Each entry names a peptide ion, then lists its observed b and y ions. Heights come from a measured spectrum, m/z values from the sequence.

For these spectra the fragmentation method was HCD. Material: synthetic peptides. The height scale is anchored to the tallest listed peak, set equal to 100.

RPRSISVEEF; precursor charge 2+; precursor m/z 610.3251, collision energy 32
166.086 36 y1
254.161 13 b2
295.129 5 y2
305.693 4 b5^2
349.209 8 b6^2
398.743 9 b7^2
410.262 4 b3
424.171 3 y3
463.264 66 b8^2
527.786 100 b9^2
925.521 8 b8
966.489 14 y8
1054.564 3 b9
1063.542 23 y9

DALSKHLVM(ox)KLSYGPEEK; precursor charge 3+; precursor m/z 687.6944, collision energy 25
147.113 40 y1
187.071 33 b2
258.145 11 b5^2
276.155 40 y2
300.155 24 b3
387.187 14 b4
502.251 14 y4
506.268 14 b9^2
559.272 30 y5
570.316 61 b10^2
599.295 19 y10^2
626.858 94 b11^2
648.829 22 y11^2
652.341 17 b6
705.371 16 y12^2
722.336 28 y6
751.905 26 b13^2
765.425 24 b7
773.900 55 y13^2
809.368 100 y7
837.948 30 y14^2
864.494 22 b8
881.464 75 y15^2
893.464 38 b16^2
922.452 59 y8
957.985 20 b17^2

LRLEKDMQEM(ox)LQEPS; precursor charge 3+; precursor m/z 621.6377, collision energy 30
106.050 3 y1
203.103 100 y2
270.192 1 b2
332.145 1 y3
443.744 1 b7^2
507.774 1 b8^2
512.319 3 b4
572.295 3 b9^2
645.813 6 b10^2
702.355 7 b11^2
766.384 8 b12^2
830.905 11 b13^2
886.482 3 b7
1014.540 4 b8
1143.583 2 b9

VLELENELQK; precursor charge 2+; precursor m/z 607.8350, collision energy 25
147.113 11 y1
213.160 69 b2
275.171 6 y2
342.202 28 b3
380.695 1 y6^2
388.255 6 y3
437.237 2 y7^2
455.286 6 b4
501.759 6 y8^2
517.298 4 y4
558.301 14 y9^2
584.329 3 b5
631.341 18 y5
698.372 1 b6
760.384 35 y6
827.415 2 b7
873.468 49 y7
940.499 2 b8
1002.510 100 y8
1068.557 2 b9
1115.594 9 y9

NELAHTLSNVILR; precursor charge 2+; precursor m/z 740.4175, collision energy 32
175.119 23 y1
244.093 90 b2
288.203 8 y2
357.177 59 b3
401.287 9 y3
428.214 16 b4
490.743 1 b9^2
500.355 5 y4
526.814 59 y9^2
540.278 1 b10^2
562.333 16 y10^2
565.273 19 b5
614.398 15 y5
618.875 22 y11^2
666.321 16 b6
683.396 6 y12^2
701.430 46 y6
779.405 5 b7
814.515 54 y7
866.437 2 b8
915.562 100 y8
980.480 3 b9
1052.621 77 y9
1079.548 6 b10
1123.658 55 y10
1192.632 3 b11
1236.742 12 y11
1305.716 2 b12

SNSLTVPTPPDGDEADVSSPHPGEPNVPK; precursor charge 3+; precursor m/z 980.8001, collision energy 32
147.113 4 y1
202.082 15 b2
244.166 22 y2
289.114 18 b3
343.234 2 y3
402.198 5 b4
503.246 7 b5
554.330 25 y5
602.314 3 b6
672.849 2 y13^2
837.446 33 y8
916.427 5 y18^2
1022.466 7 y20^2
1070.993 100 y21^2
1158.590 3 y11
1170.043 12 y23^2
1219.577 2 y24^2
1245.622 9 y12
1344.691 6 y13
1459.718 4 y14
1530.755 2 y15
1659.797 3 y16
1831.846 4 y18

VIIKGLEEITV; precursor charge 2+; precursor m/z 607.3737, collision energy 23
118.086 7 y1
213.160 18 b2
219.134 97 y2
326.244 4 b3
332.218 5 y3
441.768 13 b8^2
454.339 2 b4
461.261 2 y4
498.310 9 b9^2
501.298 1 y9^2
548.834 64 b10^2
590.303 2 y5
624.444 6 b6
753.487 7 b7
760.409 1 y7
882.529 56 b8
888.504 4 y8
995.614 100 b9
1001.588 17 y9
1096.661 12 b10

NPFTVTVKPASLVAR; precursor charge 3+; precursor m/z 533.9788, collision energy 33
175.119 5 y1
212.103 6 b2
246.156 2 y2
345.224 7 y3
357.219 34 y7^2
359.171 7 b3
421.266 21 y8^2
458.309 4 y4
460.219 2 b4
470.801 3 y9^2
521.324 29 y10^2
528.298 4 b10^2
545.341 17 y5
559.287 1 b5
570.859 24 y11^2
616.378 15 y6
621.382 35 y12^2
628.356 1 b12^2
660.335 2 b6
694.917 21 y13^2
713.430 100 y7
743.443 4 y14^2
841.525 13 y8
940.594 4 y9
1041.641 5 y10
1140.710 1 y11

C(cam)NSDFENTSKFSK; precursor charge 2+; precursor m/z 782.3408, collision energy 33
147.113 36 y1
234.145 52 y2
275.081 100 b2
362.113 23 b3
381.213 49 y3
477.140 29 b4
596.340 44 y5
697.388 32 y6
811.431 68 y7
940.473 52 y8
1087.542 59 y9
1202.569 52 y10
1289.601 76 y11

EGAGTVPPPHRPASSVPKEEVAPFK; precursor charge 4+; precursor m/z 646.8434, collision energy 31
147.113 6 y1
187.071 6 b2
258.108 1 b3
294.181 3 y2
315.130 1 b4
391.234 14 y3
416.178 1 b5
452.234 4 b14^3
462.271 3 y4
474.263 1 y8^2
515.246 1 b6
522.790 12 y9^2
561.340 2 y5
593.656 1 y16^3
626.007 9 y17^3
658.358 32 y18^3
659.356 7 y12^2
690.382 2 y6
690.709 100 y19^3
709.352 1 b8
723.732 5 y20^3
776.422 2 y22^3
819.423 4 b17^2
819.425 4 y7
889.981 2 y16^2
938.507 18 y17^2
947.520 2 y8
987.034 19 y18^2
1035.560 9 y19^2
1044.572 6 y9

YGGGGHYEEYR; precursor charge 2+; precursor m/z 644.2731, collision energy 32
175.119 15 y1
221.092 12 b2
278.114 3 b3
335.135 2 b4
338.182 51 y2
392.156 1 b5
448.698 33 y6^2
467.225 13 y3
477.209 11 y7^2
505.720 16 y8^2
529.215 19 b6
534.231 47 y9^2
562.741 100 y10^2
596.267 28 y4
692.279 7 b7
759.331 61 y5
821.321 7 b8
896.390 15 y6
950.364 13 b9
953.411 10 y7
1010.433 8 y8
1067.454 18 y9
1113.427 3 b10
1124.476 27 y10

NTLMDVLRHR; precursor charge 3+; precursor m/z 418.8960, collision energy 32
175.119 92 y1
216.098 9 b2
312.178 13 y2
340.719 51 y5^2
398.233 43 y6^2
463.753 100 y7^2
468.279 3 y3
520.295 65 y8^2
570.819 18 y9^2

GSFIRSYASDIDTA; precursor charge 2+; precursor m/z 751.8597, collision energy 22
191.103 58 y2
292.129 3 b3
306.130 26 y3
419.214 4 y4
441.727 3 b8^2
534.241 5 y5
542.757 31 b10^2
561.314 11 b5
599.299 18 b11^2
621.273 13 y6
656.812 65 b12^2
679.833 3 y12^2
692.310 8 y7
707.336 100 b13^2
811.410 22 b7
882.447 40 b8
942.405 2 y9
969.479 18 b9
1084.506 51 b10
1098.506 4 y10
1197.590 66 b11
1312.617 54 b12